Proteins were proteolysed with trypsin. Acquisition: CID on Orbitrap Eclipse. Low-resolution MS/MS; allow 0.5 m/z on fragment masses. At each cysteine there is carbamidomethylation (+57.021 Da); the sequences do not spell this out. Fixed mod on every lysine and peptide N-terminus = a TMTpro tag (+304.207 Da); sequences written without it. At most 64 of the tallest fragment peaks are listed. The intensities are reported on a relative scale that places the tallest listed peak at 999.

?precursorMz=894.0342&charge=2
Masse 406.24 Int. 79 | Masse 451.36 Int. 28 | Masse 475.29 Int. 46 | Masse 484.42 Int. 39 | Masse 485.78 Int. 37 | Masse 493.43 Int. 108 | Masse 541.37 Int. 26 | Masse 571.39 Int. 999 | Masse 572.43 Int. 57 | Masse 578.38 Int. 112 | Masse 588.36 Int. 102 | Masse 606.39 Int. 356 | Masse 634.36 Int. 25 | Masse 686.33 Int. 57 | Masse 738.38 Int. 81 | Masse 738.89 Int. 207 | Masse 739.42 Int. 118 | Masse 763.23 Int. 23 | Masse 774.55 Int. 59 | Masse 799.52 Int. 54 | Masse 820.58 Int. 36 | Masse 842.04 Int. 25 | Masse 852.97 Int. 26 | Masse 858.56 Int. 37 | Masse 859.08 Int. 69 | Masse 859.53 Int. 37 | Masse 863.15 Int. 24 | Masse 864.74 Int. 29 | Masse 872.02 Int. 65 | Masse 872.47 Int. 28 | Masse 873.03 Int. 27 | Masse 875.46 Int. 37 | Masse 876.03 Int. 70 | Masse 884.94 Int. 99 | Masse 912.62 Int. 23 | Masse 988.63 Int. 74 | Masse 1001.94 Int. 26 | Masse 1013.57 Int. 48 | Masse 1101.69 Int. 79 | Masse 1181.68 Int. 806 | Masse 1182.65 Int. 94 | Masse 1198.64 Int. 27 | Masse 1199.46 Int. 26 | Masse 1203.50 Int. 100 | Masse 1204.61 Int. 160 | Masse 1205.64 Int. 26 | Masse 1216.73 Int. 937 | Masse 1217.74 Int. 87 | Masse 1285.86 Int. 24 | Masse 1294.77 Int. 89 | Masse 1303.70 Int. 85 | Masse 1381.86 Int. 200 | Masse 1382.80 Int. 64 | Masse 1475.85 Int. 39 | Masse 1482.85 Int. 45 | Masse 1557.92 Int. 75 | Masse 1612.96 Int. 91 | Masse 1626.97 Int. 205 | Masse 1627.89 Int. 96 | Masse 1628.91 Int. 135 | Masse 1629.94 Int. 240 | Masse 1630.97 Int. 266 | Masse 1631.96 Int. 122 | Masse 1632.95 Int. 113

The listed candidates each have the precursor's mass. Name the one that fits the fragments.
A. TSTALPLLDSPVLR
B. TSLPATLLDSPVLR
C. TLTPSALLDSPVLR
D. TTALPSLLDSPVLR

Option B.

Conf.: near certain
Peaks accounted for:
y4: 484.42
y5: 571.39
y6: 686.33
y7: 799.52
y8: 912.62
y9: 1013.57
y11: 1181.68
y12: 1294.77
y13: 1381.86
b1: 406.24
b2: 493.43
b3: 606.39
b5: 774.55
b6: 875.46
b7: 988.63
b8: 1101.69
b9: 1216.73
b10: 1303.70
b13: 1612.96
b2-H2O: 475.29
b3-H2O: 588.36
b9-H2O: 1198.64
b10-H2O: 1285.86
b12-NH3: 1482.85
a3: 578.38
p-H2O 2+: 884.94
y5 M+1: 572.43
y11 M+1: 1182.65
b9 M+1: 1217.74